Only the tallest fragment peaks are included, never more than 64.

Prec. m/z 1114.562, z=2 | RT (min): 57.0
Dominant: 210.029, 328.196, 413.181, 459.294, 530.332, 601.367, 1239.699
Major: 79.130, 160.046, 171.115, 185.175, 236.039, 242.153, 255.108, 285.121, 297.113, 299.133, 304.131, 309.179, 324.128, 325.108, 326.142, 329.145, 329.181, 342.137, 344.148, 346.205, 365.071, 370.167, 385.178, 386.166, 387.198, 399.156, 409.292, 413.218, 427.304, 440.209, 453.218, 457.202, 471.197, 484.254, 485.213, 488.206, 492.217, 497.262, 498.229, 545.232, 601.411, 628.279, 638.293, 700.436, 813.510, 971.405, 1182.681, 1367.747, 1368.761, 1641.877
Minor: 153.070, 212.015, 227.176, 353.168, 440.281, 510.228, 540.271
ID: SASGAGASGSGAGAGPSNALVAAIQAK
Chance of being right: 90%
Other possibilities: none found
PTMs: none
Chemical formula: C91H154N30O35
Backbone bonds with an ion: 9 of 26
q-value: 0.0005
Source protein: J domain-containing protein (CHLRE_09g389550v5, A0A2K3DDL2)
Order not fixed by the main ion series: S1-A12, G13-A14, P16-A19, Q25-K27
Marked peaks:
346.205: y3
459.294: y4
530.332: y5
601.367: y6
700.436: y7
813.510: y8
1182.681: y12
1239.699: y13
1367.747: y15
328.196: y3-H2O
329.181: y3-NH3
285.121: b4-H2O
413.181: b6-H2O
628.279: b9-H2O
971.405: b14-H2O
299.133: internal-PSN

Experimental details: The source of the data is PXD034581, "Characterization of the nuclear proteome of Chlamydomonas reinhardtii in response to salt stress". Organism(s): Chlamydomonas reinhardtii. Sample details: strain: CC-503 cw92 mt+; material: cells; extract: nuclear proteins; medium: TAP medium; time: 24 h. Enzyme used for proteolysis: trypsin. Analysis was carried out on maXis.